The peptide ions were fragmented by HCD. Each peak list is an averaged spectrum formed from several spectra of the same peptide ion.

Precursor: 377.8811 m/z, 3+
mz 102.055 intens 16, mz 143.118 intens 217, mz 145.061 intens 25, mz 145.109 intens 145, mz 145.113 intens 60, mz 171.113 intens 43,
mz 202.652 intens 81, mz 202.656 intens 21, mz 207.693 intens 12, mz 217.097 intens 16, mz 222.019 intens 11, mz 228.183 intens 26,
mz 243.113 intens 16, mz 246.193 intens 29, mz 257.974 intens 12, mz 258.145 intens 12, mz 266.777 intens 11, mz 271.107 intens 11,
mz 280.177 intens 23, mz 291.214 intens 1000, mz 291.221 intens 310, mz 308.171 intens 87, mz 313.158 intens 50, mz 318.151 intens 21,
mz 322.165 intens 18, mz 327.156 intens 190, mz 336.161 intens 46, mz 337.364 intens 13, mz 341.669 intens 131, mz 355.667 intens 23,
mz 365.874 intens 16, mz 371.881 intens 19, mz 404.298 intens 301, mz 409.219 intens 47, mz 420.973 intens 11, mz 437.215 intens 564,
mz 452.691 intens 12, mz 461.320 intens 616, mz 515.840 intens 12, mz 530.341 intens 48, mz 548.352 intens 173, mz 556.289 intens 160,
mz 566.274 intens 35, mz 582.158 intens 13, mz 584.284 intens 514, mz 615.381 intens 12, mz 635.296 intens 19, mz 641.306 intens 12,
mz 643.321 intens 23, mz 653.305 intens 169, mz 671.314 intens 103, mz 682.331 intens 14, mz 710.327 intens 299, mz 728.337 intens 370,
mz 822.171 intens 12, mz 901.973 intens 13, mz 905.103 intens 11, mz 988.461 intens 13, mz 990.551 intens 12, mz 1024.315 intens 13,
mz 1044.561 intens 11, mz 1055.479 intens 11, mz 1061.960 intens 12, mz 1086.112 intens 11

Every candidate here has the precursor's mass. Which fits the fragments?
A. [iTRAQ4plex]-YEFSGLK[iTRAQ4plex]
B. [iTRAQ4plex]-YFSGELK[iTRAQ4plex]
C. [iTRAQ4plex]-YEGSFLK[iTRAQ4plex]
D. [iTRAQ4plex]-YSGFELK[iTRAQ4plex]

A - [iTRAQ4plex]-YEFSGLK[iTRAQ4plex]. b and y ion matches: 10 for A, 5 for B, 6 for C and 5 for D.

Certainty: secure, 99%
Fragment assignments:
291.214: y1
404.298: y2
202.652: y2++
461.320: y3
548.352: y4
308.171: b1
437.215: b2
584.284: b3
671.314: b4
728.337: b5
530.341: y4-H2O
566.274: b3-H2O
653.305: b4-H2O
710.327: b5-H2O
280.177: a1
409.219: a2
556.289: a3
643.321: a4
371.881: precursor-H2O+++
143.118: internal-GL-CO
145.061: internal-SG
171.113: internal-GL
258.145: internal-SGL
102.055: imm. E
145.109: cleaved tag